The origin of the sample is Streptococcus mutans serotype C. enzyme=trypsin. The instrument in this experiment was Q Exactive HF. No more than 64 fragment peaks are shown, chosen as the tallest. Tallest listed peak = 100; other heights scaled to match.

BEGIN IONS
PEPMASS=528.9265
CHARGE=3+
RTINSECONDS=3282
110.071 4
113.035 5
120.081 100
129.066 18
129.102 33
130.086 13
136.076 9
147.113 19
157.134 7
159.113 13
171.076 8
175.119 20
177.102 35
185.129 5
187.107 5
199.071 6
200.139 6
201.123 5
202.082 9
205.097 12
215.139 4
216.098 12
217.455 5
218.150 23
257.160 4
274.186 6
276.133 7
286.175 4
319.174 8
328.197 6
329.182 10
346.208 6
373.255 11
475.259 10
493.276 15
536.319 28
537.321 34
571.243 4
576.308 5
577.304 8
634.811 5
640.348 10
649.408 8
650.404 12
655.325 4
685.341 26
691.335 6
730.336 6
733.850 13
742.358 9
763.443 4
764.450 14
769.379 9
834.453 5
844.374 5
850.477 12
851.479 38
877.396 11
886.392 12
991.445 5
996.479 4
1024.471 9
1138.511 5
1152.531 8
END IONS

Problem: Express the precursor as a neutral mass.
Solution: 1583.758 Da = 3 × (m/z − 1.00728).

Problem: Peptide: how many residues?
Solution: 13 amino acid residues.

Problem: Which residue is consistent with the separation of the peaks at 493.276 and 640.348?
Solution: The separation is 147.072, consistent with phenylalanine (F) at residue mass 147.068.

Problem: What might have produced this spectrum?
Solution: TNTDRVEEFFQAK
Estimated probability: 99%

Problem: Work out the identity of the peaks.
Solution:
* 120.081 = imm F
* 129.102 = y1-H2O
* 130.086 = y1-NH3
* 147.113 = y1
* 199.071 = b2-NH3
* 200.139 = y2-H2O
* 201.123 = y2-NH3
* 216.098 = b2
* 218.150 = y2
* 328.197 = y3-H2O
* 329.182 = y3-NH3
* 346.208 = y3
* 493.276 = y4
* 571.243 = b5-NH3
* 577.304 = y9^2+
* 634.811 = y10^2+
* 640.348 = y5
* 685.341 = y11^2+
* 733.850 = y12-NH3^2+
* 742.358 = y12^2+
* 769.379 = y6

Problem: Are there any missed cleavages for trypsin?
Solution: 1 missed: after R5.

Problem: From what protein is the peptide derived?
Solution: Global transcriptional regulator CodY (codY, P59388), residues 61 to 73.

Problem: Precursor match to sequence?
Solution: Error -0.2 ppm vs. calculated m/z 528.9266.